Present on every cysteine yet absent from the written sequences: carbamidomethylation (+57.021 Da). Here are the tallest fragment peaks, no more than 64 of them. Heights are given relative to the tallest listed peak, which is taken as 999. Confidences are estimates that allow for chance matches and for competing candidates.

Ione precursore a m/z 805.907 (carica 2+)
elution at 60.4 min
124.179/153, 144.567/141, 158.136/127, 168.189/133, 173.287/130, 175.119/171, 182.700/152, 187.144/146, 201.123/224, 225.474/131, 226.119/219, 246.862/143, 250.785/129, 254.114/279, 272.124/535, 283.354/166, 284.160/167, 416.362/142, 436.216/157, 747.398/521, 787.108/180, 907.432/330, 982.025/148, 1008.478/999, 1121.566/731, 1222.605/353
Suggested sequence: STTVTLTCGTETALR
ID confidence: 90%
Molecular formula: C65H115N19O26S | Monoisotopic mass: 1609.7981 Da | Share of listed intensity explained: 58% | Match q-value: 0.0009 | Protein's organism: Dicentrarchus labrax | Neutral mass: 1609.799 Da | Residues the ladder does not order: S1-V4, G9-L14
Peak annotations: 175.119: y1, 201.123: int TV, 272.124: b3-H2O, 747.398: y7, 907.432: y8, 1008.478: y9, 1121.566: y10, 1222.605: y11

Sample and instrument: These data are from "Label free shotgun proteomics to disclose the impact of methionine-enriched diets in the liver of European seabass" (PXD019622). Organism: Dicentrarchus labrax. The sample: material: liver; time: 85 days of feeding. Proteolytic enzyme: trypsin. MS used: Q Exactive.